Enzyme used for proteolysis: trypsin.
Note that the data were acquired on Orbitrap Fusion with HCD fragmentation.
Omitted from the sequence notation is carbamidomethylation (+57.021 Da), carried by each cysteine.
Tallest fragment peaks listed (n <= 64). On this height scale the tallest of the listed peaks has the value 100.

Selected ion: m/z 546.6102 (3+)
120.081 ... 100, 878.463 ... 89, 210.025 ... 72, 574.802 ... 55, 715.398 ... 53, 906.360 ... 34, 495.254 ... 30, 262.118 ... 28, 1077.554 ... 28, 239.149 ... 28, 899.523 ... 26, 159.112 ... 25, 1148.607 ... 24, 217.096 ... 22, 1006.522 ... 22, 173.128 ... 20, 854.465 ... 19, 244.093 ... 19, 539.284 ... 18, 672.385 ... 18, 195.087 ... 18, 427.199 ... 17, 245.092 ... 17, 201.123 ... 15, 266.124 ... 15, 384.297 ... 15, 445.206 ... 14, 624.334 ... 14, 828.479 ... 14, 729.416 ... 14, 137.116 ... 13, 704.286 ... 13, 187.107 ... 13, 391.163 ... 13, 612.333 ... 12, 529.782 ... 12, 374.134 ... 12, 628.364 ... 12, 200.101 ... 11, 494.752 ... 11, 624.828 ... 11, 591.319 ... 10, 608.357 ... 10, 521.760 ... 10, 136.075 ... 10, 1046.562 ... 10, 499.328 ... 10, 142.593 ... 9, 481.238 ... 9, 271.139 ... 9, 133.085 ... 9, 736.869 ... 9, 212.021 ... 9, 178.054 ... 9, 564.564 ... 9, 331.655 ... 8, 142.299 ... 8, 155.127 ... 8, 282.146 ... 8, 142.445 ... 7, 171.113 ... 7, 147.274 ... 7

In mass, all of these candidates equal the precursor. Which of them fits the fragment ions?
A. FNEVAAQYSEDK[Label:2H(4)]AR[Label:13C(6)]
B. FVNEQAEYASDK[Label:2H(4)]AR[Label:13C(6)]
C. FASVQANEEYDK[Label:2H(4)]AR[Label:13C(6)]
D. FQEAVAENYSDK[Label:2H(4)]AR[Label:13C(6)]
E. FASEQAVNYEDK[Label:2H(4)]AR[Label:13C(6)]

Candidate A, FNEVAAQYSEDK[Label:2H(4)]AR[Label:13C(6)]. Count of matched b and y ions: 13 for A, 4 for B, 2 for C, 2 for D and 3 for E.

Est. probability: 99%
Assigned peaks: 384.30: y3, 499.33: y4, 628.36: y5, 715.40: y6, 878.46: y7, 1006.52: y8, 1077.55: y9, 539.28: y9^2, 1148.61: y10, 574.80: y10^2, 624.33: y11^2, 262.12: b2, 391.16: b3, 494.75: y8-18^2, 495.25: y8-17^2, 736.87: y13-18^2, 245.09: b2-17, 374.13: b3-17, 171.11: VA internal, 244.09: NE internal, 271.14: AAQ internal, 120.08: immonium F, 136.08: immonium Y